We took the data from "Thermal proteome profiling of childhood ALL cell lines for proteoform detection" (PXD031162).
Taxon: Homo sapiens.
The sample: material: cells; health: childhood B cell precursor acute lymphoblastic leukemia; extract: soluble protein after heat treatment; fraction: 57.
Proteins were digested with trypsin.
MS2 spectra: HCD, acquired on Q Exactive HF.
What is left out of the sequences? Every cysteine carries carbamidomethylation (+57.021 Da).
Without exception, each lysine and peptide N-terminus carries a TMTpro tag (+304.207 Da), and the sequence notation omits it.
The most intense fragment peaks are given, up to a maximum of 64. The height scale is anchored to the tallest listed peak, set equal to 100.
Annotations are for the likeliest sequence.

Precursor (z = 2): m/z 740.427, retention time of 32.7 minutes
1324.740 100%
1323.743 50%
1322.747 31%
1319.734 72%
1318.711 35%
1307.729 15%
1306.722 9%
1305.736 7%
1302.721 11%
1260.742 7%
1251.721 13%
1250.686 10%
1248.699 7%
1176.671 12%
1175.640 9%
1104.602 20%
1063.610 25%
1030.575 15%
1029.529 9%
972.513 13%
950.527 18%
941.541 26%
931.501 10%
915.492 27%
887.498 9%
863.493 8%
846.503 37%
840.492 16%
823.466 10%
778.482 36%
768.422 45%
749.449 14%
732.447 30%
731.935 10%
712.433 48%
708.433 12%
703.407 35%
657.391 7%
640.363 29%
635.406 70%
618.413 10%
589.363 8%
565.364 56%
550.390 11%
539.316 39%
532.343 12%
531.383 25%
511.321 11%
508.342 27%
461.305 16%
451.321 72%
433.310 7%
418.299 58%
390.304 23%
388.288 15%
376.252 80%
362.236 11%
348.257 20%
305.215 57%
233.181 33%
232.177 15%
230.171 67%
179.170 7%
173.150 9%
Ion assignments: 451.321 = y1 +K; 508.342 = y2 +G; 565.364 = y3 +G; 712.433 = y4 +F; 840.492 = y5 +Q; 941.541 = y6 +T; 1104.602 = y7 +Y; 376.252 = b1 +A; 539.316 = b2 +Y; 640.363 = b3 +T; 768.422 = b4 +Q; 915.492 = b5 +F; 972.513 = b6 +G; 1029.529 = b7 +G; 433.310 = y1-H2O; 823.466 = y5-NH3; 348.257 = a1; 511.321 = a2; 887.498 = a5; 305.215 = whole tag
Best match: AYTQFGGK (almost certain, 99%)
Formula: C56[13C]14H108N12[15N]4O18; Bond coverage: 7 of 7; Measured neutral mass: 1478.839 Da; Peptide ends: one end was not made by the enzyme